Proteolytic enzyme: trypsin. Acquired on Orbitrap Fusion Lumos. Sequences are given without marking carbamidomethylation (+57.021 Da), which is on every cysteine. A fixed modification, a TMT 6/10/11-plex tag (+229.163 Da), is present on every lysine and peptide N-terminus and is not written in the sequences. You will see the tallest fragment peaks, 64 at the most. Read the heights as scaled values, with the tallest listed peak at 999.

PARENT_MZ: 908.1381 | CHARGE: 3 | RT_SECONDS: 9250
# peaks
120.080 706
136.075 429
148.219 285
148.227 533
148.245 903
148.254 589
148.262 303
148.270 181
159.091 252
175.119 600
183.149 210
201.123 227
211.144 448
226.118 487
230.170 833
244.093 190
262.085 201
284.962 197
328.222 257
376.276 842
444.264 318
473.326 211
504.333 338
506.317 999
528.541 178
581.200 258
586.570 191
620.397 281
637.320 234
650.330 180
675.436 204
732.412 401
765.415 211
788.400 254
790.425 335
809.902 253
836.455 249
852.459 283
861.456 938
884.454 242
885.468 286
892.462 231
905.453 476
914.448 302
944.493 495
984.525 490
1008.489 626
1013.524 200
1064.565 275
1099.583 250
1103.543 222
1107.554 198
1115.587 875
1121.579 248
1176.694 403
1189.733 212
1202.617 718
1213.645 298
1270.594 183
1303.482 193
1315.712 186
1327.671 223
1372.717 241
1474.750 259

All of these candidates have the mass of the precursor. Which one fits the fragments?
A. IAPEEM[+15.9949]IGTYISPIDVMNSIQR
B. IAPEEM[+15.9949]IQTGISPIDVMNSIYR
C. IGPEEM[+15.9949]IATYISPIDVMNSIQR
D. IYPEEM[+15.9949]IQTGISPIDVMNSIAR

The peptide is IYPEEM[+15.9949]IQTGISPIDVMNSIAR (D). b and y ions with a match: 2 for A, 2 for B, 3 for C and 12 for D.

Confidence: 0.99
Peak annotations: 136.075 is imm. Y | 175.119 is y1 | 230.170 is intact tag | 506.317 is b2 | 732.412 is b4 | 790.425 is y7 | 861.456 is b5 | 905.453 is y8 | 944.493 is b6-CH4SO | 1008.489 is b6 | 1115.587 is y10 | 1121.579 is b7 | 1202.617 is y11 | 1315.712 is y12 | 1372.717 is y13